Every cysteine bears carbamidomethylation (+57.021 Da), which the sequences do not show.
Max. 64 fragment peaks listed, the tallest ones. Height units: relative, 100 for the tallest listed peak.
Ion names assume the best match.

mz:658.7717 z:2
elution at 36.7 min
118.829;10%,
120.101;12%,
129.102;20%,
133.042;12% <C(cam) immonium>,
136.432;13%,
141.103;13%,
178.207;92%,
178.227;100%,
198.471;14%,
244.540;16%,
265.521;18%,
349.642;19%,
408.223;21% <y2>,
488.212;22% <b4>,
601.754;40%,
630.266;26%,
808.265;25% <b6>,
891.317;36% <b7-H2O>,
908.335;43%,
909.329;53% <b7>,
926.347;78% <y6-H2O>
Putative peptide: SREDCCTK(gg)F
Probability correct: 90%
Competing matches: n/a
Chemical formula: C51H81N17O20S2; Share of listed intensity explained: 36%; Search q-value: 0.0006; Protein: Neuronal membrane glycoprotein M6-b (GPM6B, Q13491); Residues: 257-265; Organism: Homo sapiens

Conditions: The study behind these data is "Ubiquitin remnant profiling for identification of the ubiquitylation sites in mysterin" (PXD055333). Sampled organism(s): Homo sapiens. Sample conditions: strain: HEK293T; material: cells; genotype: mysterin wild type overexpression; extract: K-ε-GG ubiquitin remnant peptide enrichment. Digestion of the proteins employed trypsin. Which instrument and fragmentation? Orbitrap Fusion Lumos and HCD.